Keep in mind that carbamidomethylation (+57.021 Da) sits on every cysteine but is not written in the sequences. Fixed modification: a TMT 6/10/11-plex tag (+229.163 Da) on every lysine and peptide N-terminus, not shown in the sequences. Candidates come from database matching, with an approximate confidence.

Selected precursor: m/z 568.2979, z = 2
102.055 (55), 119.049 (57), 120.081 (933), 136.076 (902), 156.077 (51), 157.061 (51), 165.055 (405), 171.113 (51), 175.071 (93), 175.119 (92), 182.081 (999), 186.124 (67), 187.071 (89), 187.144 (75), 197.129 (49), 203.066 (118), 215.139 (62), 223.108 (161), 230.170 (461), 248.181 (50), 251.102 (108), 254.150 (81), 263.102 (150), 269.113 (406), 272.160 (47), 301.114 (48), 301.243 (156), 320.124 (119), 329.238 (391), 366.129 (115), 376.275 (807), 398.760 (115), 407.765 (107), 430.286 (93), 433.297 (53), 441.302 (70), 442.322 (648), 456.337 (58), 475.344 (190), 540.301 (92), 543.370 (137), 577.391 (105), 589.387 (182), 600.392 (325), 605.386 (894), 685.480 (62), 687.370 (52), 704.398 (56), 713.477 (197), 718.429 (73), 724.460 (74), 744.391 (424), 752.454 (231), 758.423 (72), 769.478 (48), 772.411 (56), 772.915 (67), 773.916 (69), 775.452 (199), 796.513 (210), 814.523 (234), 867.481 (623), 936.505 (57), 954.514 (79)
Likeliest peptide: VLYFDSY (very strong)
Molecular formula: C53[13C]4H79N8[15N]O15 | Calculated mass: 1134.5800 Da | Error: +1.1 ppm | Backbone bonds with an ion: 6 of 6 | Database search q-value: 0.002 | Source protein: DNA-directed RNA polymerase subunit beta' (rpoC, A0A6P1ZI03) | Protein's organism: Oceanidesulfovibrio marinus | Measured neutral mass: 1134.581 Da | Order not fixed by the main ion series: none
Fragment matches:
| m/z | ion |
|---|---|
| 120.081 | immonium F |
| 136.076 | immonium Y |
| 175.071 | int(DS-CO) |
| 182.081 | y1+ |
| 203.066 | int(DS) |
| 230.170 | tag ion |
| 251.102 | y2-H2O+ |
| 263.102 | int(FD) |
| 269.113 | y2+ |
| 301.243 | a1+ |
| 329.238 | b1+ |
| 366.129 | y3-H2O+ |
| 442.322 | b2+ |
| 577.391 | a3+ |
| 605.386 | b3+ |
| 724.460 | a4+ |
| 752.454 | b4+ |
| 867.481 | b5+ |
| 936.505 | b6-H2O+ |
| 954.514 | b6+ |

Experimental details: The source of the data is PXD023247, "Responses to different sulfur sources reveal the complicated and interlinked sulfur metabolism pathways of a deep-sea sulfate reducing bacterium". Sampled organism(s): Oceanidesulfovibrio marinus. Sample details: run type: fraction series; strain: CS1; material: cells. The protease used was trypsin. For these measurements the instrument was Q Exactive Plus and fragmentation was done by HCD.